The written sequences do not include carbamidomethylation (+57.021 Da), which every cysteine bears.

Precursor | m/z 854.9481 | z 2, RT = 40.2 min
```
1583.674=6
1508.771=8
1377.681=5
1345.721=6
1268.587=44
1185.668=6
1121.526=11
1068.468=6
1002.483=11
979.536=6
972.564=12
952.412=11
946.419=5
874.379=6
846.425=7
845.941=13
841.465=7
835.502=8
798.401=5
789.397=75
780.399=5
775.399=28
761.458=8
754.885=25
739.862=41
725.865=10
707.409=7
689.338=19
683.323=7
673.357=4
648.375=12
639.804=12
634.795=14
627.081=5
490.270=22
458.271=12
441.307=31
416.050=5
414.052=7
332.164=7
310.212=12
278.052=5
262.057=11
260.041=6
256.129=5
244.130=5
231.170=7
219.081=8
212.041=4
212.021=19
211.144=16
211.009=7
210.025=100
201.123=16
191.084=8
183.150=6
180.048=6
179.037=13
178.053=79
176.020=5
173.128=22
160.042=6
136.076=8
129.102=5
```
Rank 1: TVYCNVHKHEPLVL
Confidence: firm
Mods: only the fixed ones; Elemental formula: C77H121N21O21S; Error: +2.9 ppm; Matched intensity: 46%; Bond coverage: 10 of 13; Order not fixed by the main ion series: T1-V2, N5-V6, H9-E10
Explained peaks:
- imm. Y, 136.076
- a2, 173.128
- int. PL-CO, 183.150
- b2, 201.123
- int. PL, 211.144
- y2, 231.170
- int. PLV, 310.212
- y4, 441.307
- b10^2, 634.795
- y11^2, 673.357
- b11^2, 683.323
- y6, 707.409
- b12^2, 739.862
- y12^2, 754.885
- b13-H2O^2, 780.399
- b13^2, 789.397
- y7, 835.502
- parent-H2O^2, 845.941
- parent-NH3^2, 846.425
- b7, 874.379
- y8, 972.564
- b8, 1002.483
- b9-H2O, 1121.526
- y10, 1185.668
- b10, 1268.587
- y12, 1508.771

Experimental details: Sample source (organism): Homo sapiens. Experimental condition: strain: HEK293T; material: cells; genotype: FLAG-KAP1 overexpression. Proteins were digested with trypsin. Note that the data were acquired on Q Exactive with HCD fragmentation.